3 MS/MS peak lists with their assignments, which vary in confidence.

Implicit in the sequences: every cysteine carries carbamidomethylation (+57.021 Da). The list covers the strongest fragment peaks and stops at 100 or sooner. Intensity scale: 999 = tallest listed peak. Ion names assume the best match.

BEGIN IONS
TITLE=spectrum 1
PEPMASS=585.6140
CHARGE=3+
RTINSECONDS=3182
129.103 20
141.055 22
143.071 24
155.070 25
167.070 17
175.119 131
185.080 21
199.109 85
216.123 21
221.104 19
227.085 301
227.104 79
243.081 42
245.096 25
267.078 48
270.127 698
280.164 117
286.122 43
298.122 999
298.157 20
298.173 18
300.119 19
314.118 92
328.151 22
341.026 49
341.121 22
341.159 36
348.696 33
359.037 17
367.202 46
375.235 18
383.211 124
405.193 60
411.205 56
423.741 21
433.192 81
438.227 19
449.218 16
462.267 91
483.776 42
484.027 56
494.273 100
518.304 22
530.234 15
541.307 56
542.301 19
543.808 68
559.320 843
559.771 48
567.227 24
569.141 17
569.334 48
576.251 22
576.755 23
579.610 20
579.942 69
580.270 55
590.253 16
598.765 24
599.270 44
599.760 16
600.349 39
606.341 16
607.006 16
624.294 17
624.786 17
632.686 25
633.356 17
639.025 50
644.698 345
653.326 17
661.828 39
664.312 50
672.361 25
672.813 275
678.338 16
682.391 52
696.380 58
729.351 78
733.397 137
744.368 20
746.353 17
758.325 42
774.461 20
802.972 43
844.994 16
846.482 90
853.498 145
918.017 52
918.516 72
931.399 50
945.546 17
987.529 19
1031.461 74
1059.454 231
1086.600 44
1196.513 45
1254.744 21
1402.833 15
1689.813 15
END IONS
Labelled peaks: -
Peptide matches: not identified

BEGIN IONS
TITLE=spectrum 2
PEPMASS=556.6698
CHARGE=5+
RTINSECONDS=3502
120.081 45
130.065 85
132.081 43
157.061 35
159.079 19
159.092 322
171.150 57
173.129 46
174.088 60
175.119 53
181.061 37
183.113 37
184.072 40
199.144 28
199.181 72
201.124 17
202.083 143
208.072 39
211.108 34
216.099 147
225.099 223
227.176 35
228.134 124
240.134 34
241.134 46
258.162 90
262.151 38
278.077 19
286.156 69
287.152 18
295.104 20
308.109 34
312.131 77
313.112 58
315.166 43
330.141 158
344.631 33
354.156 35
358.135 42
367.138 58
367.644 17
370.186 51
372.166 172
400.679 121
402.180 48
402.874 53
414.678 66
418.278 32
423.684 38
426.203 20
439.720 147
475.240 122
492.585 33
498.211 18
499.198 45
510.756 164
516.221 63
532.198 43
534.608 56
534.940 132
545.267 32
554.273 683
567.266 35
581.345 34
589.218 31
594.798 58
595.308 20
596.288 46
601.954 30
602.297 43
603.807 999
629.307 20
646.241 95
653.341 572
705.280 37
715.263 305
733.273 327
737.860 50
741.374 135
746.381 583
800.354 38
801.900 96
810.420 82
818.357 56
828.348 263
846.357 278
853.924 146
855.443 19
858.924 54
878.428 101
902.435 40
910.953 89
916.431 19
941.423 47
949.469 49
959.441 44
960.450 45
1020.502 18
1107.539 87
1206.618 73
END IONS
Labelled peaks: -
Peptide matches: no confident match

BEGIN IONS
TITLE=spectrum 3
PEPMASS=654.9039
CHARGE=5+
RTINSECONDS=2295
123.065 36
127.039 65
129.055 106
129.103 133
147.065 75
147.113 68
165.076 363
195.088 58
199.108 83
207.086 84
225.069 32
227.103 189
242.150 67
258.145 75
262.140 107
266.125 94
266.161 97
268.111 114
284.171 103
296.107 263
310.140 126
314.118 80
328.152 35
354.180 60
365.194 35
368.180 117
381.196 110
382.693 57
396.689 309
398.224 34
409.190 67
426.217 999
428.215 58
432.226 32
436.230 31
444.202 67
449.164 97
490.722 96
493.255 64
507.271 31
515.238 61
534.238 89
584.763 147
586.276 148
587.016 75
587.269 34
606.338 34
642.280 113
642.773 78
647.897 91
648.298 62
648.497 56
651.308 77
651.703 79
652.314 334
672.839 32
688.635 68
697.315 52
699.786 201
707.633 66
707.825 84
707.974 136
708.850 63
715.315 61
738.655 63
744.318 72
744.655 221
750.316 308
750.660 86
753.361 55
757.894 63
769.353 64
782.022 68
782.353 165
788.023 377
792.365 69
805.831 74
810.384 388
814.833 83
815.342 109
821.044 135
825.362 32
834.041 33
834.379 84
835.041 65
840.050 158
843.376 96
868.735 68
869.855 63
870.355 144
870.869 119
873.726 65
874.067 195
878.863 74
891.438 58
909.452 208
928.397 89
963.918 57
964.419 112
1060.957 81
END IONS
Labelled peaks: -
Peptide matches: no confident match

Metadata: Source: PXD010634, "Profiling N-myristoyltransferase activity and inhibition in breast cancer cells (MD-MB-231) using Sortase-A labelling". Material from Homo sapiens was analysed. The proteins had been digested by trypsin. Mass spectrometer: Q Exactive. Fragmentation method: HCD.